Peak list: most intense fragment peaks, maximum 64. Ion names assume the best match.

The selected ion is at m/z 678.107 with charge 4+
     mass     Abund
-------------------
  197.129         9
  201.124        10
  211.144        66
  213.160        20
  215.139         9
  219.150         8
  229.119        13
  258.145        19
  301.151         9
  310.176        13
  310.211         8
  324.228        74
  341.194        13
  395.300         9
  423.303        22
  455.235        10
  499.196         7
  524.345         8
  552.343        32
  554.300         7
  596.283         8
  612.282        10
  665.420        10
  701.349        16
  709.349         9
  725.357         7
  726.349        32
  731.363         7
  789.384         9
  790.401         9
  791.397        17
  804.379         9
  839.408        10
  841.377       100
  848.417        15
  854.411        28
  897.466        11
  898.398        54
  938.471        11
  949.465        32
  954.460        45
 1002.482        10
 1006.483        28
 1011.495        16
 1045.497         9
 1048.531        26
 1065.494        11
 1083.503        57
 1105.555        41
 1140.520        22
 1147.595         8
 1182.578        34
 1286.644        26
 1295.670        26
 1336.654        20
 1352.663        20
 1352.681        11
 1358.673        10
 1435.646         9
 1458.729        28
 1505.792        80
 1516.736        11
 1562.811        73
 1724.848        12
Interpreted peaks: internal TGV 258.145, internal VPI 310.211, internal PIL 324.228, y(3) 341.194, y(4) 455.235, internal PILVE 552.343, y(5) 554.300, internal PILVEL 665.420, b(6) 701.349, y(7) 726.349, y(8) 841.377, b(7) 848.417, b(8) 949.465, y(9) 954.460, b(9) 1006.483, y(10)-H2O 1065.494, y(10) 1083.503, b(10) 1105.555, y(11) 1182.578, y(12) 1295.670, y(14) 1505.792
Likeliest peptide: SKGEE(cam)LFTGVVPILVELDGDVNGHK
Confidence in the match: very weak
Not ruled out: SKGE(cam)ELFTGVVPILVELDGDVNGHK, very weak; (cam)-SKGEELFTGVVPILVELDGDVNGHK, very weak; SK(cam)GEELFTGVVPILVELDGDVNGHK, very weak
The site of the modification is ambiguous.

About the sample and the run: The sample was taken from Flavobacterium johnsoniae. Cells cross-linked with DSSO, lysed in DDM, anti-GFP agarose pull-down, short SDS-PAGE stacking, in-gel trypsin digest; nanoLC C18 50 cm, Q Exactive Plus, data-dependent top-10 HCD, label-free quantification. Enzymatic digestion was performed using trypsin. Acquisition was done on Q Exactive Plus. Fragment m/z values are singly charged equivalents where a charge could be assigned, and as recorded otherwise.